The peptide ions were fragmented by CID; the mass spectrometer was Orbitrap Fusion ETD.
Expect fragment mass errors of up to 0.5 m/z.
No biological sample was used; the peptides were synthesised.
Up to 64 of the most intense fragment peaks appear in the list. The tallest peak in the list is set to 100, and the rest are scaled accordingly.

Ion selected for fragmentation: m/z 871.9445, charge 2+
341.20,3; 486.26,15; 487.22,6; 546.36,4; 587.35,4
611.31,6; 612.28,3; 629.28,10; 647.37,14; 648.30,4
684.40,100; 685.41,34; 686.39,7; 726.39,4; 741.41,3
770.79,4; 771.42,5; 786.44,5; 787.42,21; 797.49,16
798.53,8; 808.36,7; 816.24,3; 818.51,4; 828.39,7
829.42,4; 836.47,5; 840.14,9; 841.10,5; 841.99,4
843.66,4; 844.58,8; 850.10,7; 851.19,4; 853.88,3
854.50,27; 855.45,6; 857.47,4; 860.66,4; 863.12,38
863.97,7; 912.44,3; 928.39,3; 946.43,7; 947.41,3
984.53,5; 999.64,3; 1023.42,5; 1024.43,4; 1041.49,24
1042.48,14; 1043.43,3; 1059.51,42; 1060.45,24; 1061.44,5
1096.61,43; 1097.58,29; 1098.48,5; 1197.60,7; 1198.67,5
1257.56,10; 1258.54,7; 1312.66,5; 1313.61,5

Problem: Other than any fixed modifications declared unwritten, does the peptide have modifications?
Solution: Nope.

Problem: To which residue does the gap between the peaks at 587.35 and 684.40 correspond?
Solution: For a gap of 97.05, the match is proline (P), with residue mass 97.05.

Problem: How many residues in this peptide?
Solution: Number of residues: 16.

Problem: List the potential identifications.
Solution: TTVEDTPSDIPTPTIR
Estimated confidence: 99%
Other possibilities: none

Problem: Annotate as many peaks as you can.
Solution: 486.26: y4, 487.22: y4+i, 546.36: b5, 587.35: y5, 629.28: b6-18, 647.37: b6, 648.30: b6+i, 684.40: y6, 685.41: y6+i, 726.39: b7-18, 797.49: y7, 798.53: y7+i, 863.12: precursor-18^2, 912.44: y8, 928.39: b9-18, 946.43: b9, 947.41: b9+i, 999.64: y9, 1041.49: b10-18, 1042.48: b10-18+i, 1059.51: b10, 1060.45: b10+i, 1096.61: y10, 1097.58: y10+i, 1197.60: y11, 1198.67: y11+i, 1257.56: b12, 1258.54: b12+i, 1312.66: y12, 1313.61: y12+i

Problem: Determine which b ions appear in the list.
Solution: b5, b6, b9, b10 and b12.

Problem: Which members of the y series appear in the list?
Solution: y4, y5, y6, y7, y8, y9, y10, y11 and y12.

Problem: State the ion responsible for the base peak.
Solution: The peak at m/z 684.40 is assigned to y6, which represents the last 6 residues (PTPTIR), charge 1+.